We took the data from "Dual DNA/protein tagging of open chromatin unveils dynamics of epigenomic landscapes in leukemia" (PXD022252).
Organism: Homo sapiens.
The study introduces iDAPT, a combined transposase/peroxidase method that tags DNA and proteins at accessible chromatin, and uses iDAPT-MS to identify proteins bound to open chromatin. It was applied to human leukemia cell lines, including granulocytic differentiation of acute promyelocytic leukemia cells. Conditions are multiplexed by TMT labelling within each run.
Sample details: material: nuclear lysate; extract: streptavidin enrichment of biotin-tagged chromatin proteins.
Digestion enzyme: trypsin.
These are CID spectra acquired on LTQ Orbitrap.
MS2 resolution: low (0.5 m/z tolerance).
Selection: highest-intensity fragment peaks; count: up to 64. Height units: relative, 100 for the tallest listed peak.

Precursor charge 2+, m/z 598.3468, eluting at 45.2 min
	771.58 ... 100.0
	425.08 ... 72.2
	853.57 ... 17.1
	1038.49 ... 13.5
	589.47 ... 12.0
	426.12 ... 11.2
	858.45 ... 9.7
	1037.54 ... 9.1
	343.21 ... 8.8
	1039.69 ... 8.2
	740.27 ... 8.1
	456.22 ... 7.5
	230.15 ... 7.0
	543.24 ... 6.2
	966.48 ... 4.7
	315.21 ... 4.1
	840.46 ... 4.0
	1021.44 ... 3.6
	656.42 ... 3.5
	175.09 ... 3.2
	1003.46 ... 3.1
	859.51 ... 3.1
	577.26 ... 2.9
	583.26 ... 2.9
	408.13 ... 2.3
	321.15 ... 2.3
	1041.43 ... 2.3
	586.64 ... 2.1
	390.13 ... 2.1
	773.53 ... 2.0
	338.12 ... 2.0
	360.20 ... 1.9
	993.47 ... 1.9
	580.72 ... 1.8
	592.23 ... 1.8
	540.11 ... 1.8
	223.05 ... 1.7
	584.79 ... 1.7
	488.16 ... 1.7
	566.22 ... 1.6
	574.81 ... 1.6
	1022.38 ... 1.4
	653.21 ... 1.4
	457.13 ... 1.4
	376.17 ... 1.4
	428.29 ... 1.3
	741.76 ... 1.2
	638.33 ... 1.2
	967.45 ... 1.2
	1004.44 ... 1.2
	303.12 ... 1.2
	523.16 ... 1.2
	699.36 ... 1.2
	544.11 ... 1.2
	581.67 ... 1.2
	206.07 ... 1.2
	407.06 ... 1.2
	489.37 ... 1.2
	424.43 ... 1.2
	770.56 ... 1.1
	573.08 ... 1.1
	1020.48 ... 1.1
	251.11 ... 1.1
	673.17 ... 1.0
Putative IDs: {"[+229.1629]-LLSLDSYR": "confident"}
Chemical formula: C51[13C]4H91N12[15N]O16
Calculated mass: 1194.6811 Da
Bonds covered: 7 of 7
Species: Homo sapiens
Precursor neutral mass: 1194.679 Da
Specificity: one end was not made by the enzyme
Residues whose order the peaks leave open: none
Peak identities: b5 = 771.58; y3 = 425.08; y7 = 853.57; p-H2O++ = 589.47; y3 M+1 = 426.12; b6 = 858.45; b1 = 343.21; y6 = 740.27; b2 = 456.22; b3 = 543.24; a1 = 315.21; b6-H2O = 840.46; b7 = 1021.44; b4 = 656.42; y1 = 175.09; b7-H2O = 1003.46; b6 M+1 = 859.51; y3-NH3 = 408.13; y2-NH3 = 321.15; y2 = 338.12; b7 M+1 = 1022.38; b2 M+1 = 457.13; b7-H2O M+1 = 1004.44; b3 M+1 = 544.11